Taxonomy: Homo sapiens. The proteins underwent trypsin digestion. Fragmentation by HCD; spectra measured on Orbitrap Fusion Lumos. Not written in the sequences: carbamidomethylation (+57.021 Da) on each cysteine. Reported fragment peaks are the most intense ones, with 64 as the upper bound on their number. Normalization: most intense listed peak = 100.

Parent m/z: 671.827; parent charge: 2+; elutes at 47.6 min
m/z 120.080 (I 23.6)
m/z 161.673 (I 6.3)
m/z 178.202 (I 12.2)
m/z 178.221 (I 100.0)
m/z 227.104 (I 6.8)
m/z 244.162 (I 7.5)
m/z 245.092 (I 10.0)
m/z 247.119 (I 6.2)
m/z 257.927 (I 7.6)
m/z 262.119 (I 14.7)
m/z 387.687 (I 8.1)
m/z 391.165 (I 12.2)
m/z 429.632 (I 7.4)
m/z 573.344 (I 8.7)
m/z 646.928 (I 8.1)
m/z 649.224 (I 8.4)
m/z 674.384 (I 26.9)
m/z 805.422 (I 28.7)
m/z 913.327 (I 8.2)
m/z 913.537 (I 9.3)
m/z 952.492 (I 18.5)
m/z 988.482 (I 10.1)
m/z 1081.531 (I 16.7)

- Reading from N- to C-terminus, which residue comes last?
  Lysine, written K.

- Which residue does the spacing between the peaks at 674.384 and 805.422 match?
  A difference of 131.038 is observed; it matches methionine (M), residue mass 131.040.

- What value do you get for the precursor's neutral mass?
  Using (m/z − 1.00728) × 2, the mass is 1341.639 Da.

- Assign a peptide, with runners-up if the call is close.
  FNEFMTSK[GG]PK
Est. probability: 95%
Competing matches: none close

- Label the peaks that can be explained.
  244.162 -> y2+; 573.344 -> y4+; 674.384 -> y5+; 805.422 -> y6+; 952.492 -> y7+; 1081.531 -> y8+; 262.119 -> b2+; 391.165 -> b3+; 245.092 -> b2-NH3+; 120.080 -> F immonium

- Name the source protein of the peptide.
  Formin-binding protein 1 (FNBP1, Q96RU3), residues 371 to 380.

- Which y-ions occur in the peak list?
  y2, y4, y5, y6, y7 and y8.